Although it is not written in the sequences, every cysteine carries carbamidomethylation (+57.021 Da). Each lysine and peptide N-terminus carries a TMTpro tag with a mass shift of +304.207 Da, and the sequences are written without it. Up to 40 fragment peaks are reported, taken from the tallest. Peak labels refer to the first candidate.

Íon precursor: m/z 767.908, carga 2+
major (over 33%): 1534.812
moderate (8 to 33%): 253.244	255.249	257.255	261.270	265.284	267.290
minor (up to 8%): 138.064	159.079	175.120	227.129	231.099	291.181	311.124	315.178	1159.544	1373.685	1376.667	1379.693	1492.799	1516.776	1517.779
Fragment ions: y1+ at 175.120, b7-NH3+ at 1159.544, precursor+ at 1534.812
Proposed peptide: TEEQQQQLAR
Certainty: 60%
Runners-up: none in contention
Neutral mass: 1533.801 Da

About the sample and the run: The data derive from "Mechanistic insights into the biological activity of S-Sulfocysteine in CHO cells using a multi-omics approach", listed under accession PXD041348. Species sampled: Cricetulus griseus. enzyme=trypsin. Mass spectrometer used: timsTOF Pro.